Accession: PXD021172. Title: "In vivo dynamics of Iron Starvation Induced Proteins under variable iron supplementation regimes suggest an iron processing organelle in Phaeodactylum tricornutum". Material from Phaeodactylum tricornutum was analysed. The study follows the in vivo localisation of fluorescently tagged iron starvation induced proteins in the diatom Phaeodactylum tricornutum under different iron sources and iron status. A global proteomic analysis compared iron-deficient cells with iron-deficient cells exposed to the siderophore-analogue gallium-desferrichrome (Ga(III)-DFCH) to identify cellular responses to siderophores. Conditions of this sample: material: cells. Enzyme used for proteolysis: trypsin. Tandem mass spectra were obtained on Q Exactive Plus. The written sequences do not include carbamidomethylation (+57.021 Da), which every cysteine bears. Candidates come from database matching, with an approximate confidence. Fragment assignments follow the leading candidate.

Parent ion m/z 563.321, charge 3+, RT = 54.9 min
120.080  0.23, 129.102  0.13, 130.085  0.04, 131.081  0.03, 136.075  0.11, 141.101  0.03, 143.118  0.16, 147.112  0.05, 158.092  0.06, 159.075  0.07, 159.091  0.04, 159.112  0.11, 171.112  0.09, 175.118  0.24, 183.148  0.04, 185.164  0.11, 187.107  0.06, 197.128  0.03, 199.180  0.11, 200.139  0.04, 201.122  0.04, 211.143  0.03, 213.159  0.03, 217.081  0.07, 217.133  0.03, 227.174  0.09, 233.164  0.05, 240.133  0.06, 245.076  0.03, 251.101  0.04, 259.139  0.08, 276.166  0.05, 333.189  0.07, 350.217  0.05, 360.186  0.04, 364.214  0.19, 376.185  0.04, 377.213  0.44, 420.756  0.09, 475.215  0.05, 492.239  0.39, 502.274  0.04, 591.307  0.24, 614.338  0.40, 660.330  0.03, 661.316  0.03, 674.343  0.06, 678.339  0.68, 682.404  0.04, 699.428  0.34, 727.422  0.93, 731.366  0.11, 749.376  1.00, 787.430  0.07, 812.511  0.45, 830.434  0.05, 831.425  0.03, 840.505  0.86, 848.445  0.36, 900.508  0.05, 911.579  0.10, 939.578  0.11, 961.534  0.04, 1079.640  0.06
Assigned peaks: 749.38 (y7) | 727.42 (b7) | 840.51 (b8) | 678.34 (y6) | 812.51 (a8) | 377.21 (y3) | 614.34 (b6) | 492.24 (y4) | 848.45 (y8) | 699.43 (a7) | 175.12 (y1) | 591.31 (y5) | 120.08 (F immonium) | 364.21 (b7^2) | 143.12 (int GL-28) | 199.18 (int LL-28) | 939.58 (b9) | 185.16 (int LV-28) | 159.11 (int SV-28) | 731.37 (y7-18) | 911.58 (a9) | 420.76 (b8^2) | 171.11 (int GL) | 227.17 (int LL) | 259.14 (y2-17) | 217.08 (int DT) | 159.08 (int AS) | 187.11 (int SV) | 158.09 (y1-17) | 1079.64 (b11-18) | 276.17 (y2) | 475.22 (y4-17) | 830.43 (y8-18) | 961.53 (y9) | 360.19 (y3-17) | 660.33 (y6-18) | 831.43 (y8-17) | 213.16 (int LV) | 131.08 (int AS-28) | 661.32 (y6-17)
Interpretation: RPFGVGLLVASVDTTR
Chance of being right: 99%
Modified residues: none | Theoretical neutral mass: 1686.9417 Da | Backbone bonds with an ion: 10 of 15 | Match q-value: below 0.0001 | Protein match: Uncharacterized protein (PTTT1_LOCUS10395, A0A8J9S234) | Protein positions: 105-120 | Species: Phaeodactylum tricornutum | Neutral mass: 1686.941 Da